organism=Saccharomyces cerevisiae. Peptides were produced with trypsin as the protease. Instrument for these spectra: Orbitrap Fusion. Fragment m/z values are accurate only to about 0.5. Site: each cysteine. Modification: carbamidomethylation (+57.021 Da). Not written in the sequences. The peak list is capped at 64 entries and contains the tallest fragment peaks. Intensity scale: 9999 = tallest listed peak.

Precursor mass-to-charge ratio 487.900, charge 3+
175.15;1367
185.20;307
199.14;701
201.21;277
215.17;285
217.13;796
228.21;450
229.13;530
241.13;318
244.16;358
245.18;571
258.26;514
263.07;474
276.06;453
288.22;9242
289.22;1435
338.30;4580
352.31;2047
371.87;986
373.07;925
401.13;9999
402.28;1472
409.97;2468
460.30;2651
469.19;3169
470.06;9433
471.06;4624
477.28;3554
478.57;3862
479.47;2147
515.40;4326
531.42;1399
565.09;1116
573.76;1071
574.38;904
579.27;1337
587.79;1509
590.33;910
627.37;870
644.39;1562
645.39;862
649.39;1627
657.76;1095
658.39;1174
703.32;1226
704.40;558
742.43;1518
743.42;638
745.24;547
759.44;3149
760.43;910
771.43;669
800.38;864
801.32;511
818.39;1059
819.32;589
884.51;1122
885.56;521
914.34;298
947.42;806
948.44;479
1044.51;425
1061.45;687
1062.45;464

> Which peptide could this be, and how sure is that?
* GVMNTSEDLPSPSK, good

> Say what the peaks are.
y5 at 515.40, y5(2+) at 258.26, y11(2+) at 587.79, y13(2+) at 703.32, b3 at 288.22, b6 at 590.33, b9 at 947.42, b10 at 1044.51, b13(2+) at 658.39, y2-NH3 at 217.13, y12-H2O(2+) at 644.39, b13-H2O(2+) at 649.39, b9 M+1 at 948.44

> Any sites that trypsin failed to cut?
None were missed.

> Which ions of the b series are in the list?
b3, b6, b9, b10 and b13.

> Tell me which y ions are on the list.
y5, y11 and y13.